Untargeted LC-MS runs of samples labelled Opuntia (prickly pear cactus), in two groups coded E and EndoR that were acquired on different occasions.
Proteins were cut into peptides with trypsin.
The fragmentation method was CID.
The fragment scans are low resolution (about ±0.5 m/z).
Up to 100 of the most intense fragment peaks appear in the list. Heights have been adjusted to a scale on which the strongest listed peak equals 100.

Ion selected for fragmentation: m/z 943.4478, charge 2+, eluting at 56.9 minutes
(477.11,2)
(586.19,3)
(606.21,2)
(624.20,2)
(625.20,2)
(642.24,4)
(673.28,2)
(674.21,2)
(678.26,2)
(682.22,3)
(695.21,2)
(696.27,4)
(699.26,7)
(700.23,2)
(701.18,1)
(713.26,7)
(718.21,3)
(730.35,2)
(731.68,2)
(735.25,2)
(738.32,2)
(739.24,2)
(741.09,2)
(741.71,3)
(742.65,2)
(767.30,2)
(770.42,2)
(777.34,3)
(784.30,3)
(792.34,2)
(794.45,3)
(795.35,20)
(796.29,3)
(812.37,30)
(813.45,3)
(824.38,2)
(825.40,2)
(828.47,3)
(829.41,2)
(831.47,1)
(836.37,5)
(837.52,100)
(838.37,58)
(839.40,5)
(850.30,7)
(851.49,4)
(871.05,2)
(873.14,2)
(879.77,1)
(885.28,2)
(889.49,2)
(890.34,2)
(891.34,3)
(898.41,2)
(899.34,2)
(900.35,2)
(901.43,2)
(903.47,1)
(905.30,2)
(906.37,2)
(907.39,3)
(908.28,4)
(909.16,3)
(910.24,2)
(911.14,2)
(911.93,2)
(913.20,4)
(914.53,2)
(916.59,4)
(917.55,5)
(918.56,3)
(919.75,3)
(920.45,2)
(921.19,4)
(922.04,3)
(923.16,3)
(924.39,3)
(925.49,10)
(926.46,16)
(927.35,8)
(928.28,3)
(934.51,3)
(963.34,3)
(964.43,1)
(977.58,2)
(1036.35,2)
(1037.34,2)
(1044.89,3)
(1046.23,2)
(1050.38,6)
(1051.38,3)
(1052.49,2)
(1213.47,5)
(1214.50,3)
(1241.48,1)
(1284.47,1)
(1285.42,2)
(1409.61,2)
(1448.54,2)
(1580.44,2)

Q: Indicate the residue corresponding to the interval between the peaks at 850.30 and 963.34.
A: Observed 113.04, residue mass 113.08, matched to leucine or isoleucine (L/I).

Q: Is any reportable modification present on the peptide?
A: Yes. The peptide carries the following: carbamidomethylation on C15.

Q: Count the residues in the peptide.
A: Peptide length = 16 residues.

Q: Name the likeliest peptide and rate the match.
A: LVPEYAYSLDEEGIC[Carbamidomethyl]K (prob. 0.99)

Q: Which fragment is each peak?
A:
  477.11 y4+
  606.21 y5+
  718.21 y6-NH3+
  836.37 b7+
  837.52 y14++
  850.30 y7+
  851.49 y7+ M+1
  963.34 y8+
  964.43 y8+ M+1
  1050.38 y9+
  1051.38 y9+ M+1
  1213.47 y10+
  1214.50 y10+ M+1

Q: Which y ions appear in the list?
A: y4, y5, y7, y8, y9, y10 and y14.

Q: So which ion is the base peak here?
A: Peak m/z 837.52 -> y14++: the last 14 residues (PEYAYSLDEEGICK), charge 2+.

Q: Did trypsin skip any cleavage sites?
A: No site was missed.

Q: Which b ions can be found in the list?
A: b7.